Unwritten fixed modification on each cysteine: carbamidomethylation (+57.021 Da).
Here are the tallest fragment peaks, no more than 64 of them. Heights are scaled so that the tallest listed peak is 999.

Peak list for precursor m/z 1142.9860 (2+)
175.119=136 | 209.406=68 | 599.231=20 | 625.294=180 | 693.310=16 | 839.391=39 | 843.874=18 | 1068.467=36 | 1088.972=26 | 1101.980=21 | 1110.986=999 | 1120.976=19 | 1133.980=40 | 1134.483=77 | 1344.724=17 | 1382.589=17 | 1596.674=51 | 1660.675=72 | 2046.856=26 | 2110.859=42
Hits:
- (pyro)-QTEQEATEM(ox)QRDVDTYADR, strong
Molecular formula: C91H141N27O40S; Calculated mass: 2283.9550 Da; Error: +1.1 ppm; Share of listed intensity explained: 90%; Protein match: Slr0848 protein (slr0848, Q55436); Species: Synechocystis sp.; Residues the ladder does not order: Q1-E5, A6-E8, M9-D12, V13-D14, T15-D18
Peaks accounted for: y1 175.119; b5 599.231; y5 625.294; y11^2+ 693.310; y7 839.391; y14^2+ 843.874; precursor-64^2+ 1110.986; precursor-18^2+ 1133.980; precursor-18^2+ M+1 1134.483; b12-64 1382.589; b14-64 1596.674; b14 1660.675; b18-64 2046.856; b18 2110.859

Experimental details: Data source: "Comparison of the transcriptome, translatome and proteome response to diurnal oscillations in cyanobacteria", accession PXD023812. The sample material stems from Synechocystis sp. PCC 6803 substr. GT-I. Experimental condition: strain: PCC 6803 substrain GT-I; material: cells; medium: BG-11; setting: turbidostat photobioreactor, artificial day-night light regime, 7% CO2. Proteins were digested with trypsin. Note that the data were acquired on Q Exactive HF with HCD fragmentation.